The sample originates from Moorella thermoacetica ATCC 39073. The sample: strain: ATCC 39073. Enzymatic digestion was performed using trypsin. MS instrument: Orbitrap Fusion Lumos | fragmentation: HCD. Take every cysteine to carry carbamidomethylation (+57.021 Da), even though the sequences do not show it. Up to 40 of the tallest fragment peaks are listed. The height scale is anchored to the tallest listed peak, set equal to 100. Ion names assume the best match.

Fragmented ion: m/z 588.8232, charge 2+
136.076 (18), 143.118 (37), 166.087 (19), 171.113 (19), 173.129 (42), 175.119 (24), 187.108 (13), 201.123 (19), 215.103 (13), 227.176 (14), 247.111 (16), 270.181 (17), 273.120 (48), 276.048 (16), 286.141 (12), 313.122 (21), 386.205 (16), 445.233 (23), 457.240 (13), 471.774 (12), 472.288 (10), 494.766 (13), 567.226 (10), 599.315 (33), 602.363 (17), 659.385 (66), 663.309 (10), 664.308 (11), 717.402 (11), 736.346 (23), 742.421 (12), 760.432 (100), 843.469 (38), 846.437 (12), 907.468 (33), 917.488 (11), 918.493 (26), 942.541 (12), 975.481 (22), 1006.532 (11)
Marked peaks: 175.119 y1+ +R | 602.363 y6+ | 659.385 y7+ +G | 760.432 y8+ +T | 907.468 y9+ +M[Oxidation] | 1006.532 y10+ +V | 171.113 b2+ +GI | 270.181 b3+ +V | 742.421 y8-H2O+ | 843.469 y9-CH4SO+ | 445.233 y9-H2O++ | 942.541 y10-CH4SO+ | 494.766 y10-H2O++ | 143.118 a2+ | 173.129 internal-SL-CO | 201.123 internal-SL | 227.176 internal-LI | 247.111 internal-VM[Oxidation] | 273.120 internal-TGGG
Peptide: GIVM[Oxidation]TGGGSLIR
ID confidence: 99%
Elemental formula: C49H89N15O16S
Precursor mass error: -1.2 ppm
Share of listed intensity explained: 63%
Bond coverage: 6 of 11
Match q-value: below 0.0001